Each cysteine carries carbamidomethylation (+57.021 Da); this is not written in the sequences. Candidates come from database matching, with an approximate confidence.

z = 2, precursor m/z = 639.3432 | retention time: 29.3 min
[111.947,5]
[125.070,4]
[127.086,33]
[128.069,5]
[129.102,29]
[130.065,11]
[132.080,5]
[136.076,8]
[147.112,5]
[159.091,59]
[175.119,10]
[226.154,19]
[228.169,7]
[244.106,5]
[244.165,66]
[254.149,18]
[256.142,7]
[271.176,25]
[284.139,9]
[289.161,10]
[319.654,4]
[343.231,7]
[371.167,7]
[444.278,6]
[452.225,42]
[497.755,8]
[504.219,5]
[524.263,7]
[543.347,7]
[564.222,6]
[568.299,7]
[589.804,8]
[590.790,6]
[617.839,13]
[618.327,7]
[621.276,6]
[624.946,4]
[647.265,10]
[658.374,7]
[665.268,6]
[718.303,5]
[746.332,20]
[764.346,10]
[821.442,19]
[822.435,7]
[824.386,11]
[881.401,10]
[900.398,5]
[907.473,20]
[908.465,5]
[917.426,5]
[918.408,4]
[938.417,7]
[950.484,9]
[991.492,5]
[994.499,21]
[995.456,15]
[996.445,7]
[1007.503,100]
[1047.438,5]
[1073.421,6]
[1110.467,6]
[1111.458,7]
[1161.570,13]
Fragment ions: 129.102 = y1-H2O, 136.076 = imm(Y), 147.112 = y1, 226.154 = y2-H2O, 244.165 = y2, 254.149 = b2-NH3, 271.176 = b2, 343.231 = y3, 444.278 = y4, 543.347 = y5, 589.804 = y10²⁺, 658.374 = y6, 718.303 = b6-NH3, 821.442 = y7, 917.426 = b8-H2O, 918.408 = b8-NH3, 950.484 = y8, 1007.503 = y9, 1161.570 = y10-NH3
Candidate peptides:
  VK[Carbamyl]GEYDVTVPK - strong, 85%
PTMs: carbamylation on K2; Elemental formula: C57H92N14O19; Error: +4.3 ppm; Matched intensity: 43%; Source protein: Neuroblast differentiation-associated protein AHNAK (AHNAK, Q09666); Protein positions: 711-721; Species: Homo sapiens; Precursor neutral mass: 1276.672 Da

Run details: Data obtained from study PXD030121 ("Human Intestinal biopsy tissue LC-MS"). Sampled organism(s): Homo sapiens. The sample: material: colon biopsy tissue; clinical group: severe ulcerative colitis; treatment: none (no infliximab history). The protease used was trypsin. The spectra come from Orbitrap Exploris 480, and fragmentation was by HCD.